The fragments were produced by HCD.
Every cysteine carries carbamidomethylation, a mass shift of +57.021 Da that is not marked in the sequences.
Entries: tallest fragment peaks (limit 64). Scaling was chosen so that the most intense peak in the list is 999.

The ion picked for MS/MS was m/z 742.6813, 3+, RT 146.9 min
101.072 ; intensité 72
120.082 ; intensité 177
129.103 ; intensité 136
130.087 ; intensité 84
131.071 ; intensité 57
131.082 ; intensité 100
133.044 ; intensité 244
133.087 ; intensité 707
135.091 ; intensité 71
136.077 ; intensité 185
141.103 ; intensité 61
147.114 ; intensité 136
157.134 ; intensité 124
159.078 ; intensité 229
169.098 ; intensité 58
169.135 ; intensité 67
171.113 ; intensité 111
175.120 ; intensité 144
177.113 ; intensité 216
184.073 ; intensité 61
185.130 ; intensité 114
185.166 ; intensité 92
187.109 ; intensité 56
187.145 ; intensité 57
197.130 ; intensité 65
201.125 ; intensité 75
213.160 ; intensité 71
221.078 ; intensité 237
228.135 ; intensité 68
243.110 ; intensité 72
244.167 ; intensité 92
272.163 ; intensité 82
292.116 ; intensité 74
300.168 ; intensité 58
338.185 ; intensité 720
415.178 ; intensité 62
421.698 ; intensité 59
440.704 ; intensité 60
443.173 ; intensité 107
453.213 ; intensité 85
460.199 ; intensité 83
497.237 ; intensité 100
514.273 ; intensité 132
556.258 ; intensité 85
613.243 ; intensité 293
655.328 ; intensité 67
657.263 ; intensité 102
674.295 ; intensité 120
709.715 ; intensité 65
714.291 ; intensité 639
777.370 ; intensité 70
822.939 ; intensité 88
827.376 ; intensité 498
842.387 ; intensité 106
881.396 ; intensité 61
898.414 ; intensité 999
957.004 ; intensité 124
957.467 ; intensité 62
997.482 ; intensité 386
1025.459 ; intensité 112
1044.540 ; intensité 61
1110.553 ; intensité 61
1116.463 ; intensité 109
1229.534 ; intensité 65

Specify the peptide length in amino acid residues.
It contains 21 residues.

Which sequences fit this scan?
  SAINGACPAGGCLVALTCDYR (99%)

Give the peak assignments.
175.12 y1, 338.19 y2, 453.21 y3, 613.24 y4, 714.29 y5, 827.38 y6, 898.41 y7, 997.48 y8, 159.08 b2, 272.16 b3, 674.30 b7, 842.39 b9, 1116.46 b12, 440.70 y7-18^2+, 497.24 b6-17, 657.26 b7-17, 881.40 b10-18, 131.08 a2, 244.17 a3, 141.10 int(PA-28), 157.13 int(AI-28), 169.10 int(PA), 171.11 int(VA), 185.13 int(AI), 185.17 int(LV-28), 213.16 int(LV), 228.14 int(IN), 243.11 int(NGA), 443.17 int(PAGGC), 556.26 int(PAGGCL), 133.04 imm C(cam), 136.08 imm Y

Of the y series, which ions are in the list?
y1, y2, y3, y4, y5, y6, y7 and y8.

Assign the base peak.
The annotation at m/z 898.414 is y7, which stands for the last 7 residues (ALTCDYR), charge 1+.

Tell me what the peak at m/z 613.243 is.
m/z 613.243 is identified as y4, representing the last 4 residues (CDYR), charge 1+.

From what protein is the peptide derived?
Enoyl-CoA delta isomerase 1, mitochondrial (ECI1, P42126), residues 144 to 164.